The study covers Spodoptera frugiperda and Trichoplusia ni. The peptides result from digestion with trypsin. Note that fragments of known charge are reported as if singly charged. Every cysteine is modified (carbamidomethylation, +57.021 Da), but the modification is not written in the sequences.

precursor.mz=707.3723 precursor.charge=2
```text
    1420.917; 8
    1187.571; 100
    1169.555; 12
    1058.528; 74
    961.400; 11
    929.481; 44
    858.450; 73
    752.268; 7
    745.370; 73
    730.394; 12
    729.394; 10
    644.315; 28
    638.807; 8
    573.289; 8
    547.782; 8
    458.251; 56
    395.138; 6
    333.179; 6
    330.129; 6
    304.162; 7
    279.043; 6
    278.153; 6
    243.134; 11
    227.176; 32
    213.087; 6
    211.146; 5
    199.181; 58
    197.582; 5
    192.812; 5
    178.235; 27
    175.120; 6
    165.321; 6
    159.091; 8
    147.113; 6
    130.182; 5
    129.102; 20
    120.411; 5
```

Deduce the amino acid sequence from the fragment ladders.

Neutral precursor mass: 1412.730 Da, from m/z 707.3723 at charge 2+.

Stepping through the y ions from the C-terminus, beginning from water plus a proton (19.018):
y1 175.120: +156.102 = R
y3 458.251: +283.131 = a mass that would fit P + W
y? 644.315: +186.064 = a mass that would fit W, or A + D, or E + G
y? 745.370: +101.055 = T
y? 858.450: +113.080 = L/I
y? 929.481: +71.031 = A
y? 1058.528: +129.047 = E
y? 1187.571: +129.043 = E
Between the last y ion and the whole peptide (MH+): 226.17 = possibly L/I + L/I

Reading, N- to C-terminus: <226.17>EEALT<186.064><283.131>R (unresolved stretches are given as masses). Each L may be isoleucine.

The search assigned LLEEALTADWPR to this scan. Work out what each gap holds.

226.17 Da is LL, whose residues add up to 226.168.
186.064 Da is AD, whose residues add up to 186.064.
283.131 Da is WP, whose residues add up to 283.132.
Its calculated mass is 1412.730 Da, and the precursor gives 1412.730.

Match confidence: 99%
Peak annotations:
159.091	W immonium
175.120	y1+
199.181	a2+
227.176	b2+
243.134	internal LE
330.129	internal EEA
458.251	y3+
644.315	y5+
745.370	y6+
858.450	y7+
929.481	y8+
1058.528	y9+
1169.555	y10-H2O+
1187.571	y10+